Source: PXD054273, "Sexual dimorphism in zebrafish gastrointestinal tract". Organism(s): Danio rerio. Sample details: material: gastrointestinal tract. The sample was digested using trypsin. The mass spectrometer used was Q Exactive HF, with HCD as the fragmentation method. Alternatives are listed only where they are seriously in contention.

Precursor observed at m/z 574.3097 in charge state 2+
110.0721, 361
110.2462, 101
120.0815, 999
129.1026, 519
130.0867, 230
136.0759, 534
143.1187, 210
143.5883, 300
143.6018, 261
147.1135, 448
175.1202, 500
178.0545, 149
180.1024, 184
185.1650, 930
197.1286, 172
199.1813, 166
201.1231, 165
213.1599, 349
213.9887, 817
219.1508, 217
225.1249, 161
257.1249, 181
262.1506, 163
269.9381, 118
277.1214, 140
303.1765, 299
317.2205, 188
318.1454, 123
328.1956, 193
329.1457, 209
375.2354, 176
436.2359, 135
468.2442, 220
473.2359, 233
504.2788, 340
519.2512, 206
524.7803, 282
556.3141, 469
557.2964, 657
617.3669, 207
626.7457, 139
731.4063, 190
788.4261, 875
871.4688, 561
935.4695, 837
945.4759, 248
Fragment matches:
175.1202  y(1) +R
262.1506  y(2) +S
375.2354  y(3) +I
504.2788  y(4) +E
617.3669  y(5) +I
731.4063  y(6) +N
788.4261  y(7) +G
935.4695  y(8) +M[+15.9949]
524.7803  y(9)^2+ +L
213.1599  b(2) +VL
871.4688  y(8)-CH4SO
185.1650  a(2)
Leading candidate: VLM[+15.9949]GNIEISR (0.99)
Modified residues: oxidation on M3; Bond coverage: 9 of 9; Protein match: X-prolyl aminopeptidase (aminopeptidase P) 2, membrane-bound (xpnpep2, Q6ZM25); Neutral mass: 1146.605 Da; Stretches of unproven order: none